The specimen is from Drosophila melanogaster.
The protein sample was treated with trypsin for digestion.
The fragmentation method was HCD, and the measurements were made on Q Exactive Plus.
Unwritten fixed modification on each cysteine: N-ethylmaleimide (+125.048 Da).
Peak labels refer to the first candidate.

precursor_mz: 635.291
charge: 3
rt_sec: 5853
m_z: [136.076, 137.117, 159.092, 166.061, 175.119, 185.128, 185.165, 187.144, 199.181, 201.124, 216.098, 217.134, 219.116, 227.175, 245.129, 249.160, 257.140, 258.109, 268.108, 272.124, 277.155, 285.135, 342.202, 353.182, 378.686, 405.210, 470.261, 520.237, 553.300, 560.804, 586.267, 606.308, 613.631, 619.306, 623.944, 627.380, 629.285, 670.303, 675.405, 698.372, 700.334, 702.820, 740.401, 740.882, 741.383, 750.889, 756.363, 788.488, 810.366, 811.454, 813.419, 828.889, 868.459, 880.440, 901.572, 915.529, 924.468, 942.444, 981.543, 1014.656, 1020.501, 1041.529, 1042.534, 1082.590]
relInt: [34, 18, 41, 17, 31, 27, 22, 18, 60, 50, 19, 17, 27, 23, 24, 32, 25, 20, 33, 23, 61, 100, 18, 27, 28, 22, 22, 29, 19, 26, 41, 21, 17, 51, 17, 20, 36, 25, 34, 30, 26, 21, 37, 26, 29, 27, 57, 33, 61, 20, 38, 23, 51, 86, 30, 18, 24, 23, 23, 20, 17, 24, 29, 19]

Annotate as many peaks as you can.
175.119  y1 +R
405.210  y3 +TE
520.237  y4 +D
619.306  y5 +V
756.363  y6 +H
378.686  y6 2+
942.444  y7 +W
702.820  y10 2+ +WEF
810.366  y12 2+ +SQ
586.267  y13 3+ +H
285.135  b2 +FH
257.140  a2
629.285  prec-H2O 3+
159.092  immonium W

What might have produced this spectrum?
FHSQWEFWHVDTER
Confidence: 99%
Further peaks fit a co-eluting peptide: EVDILM[+15.9949]GTFTK (2+), giving y5 553.300, y6 700.334, y7 813.419, y9 1041.529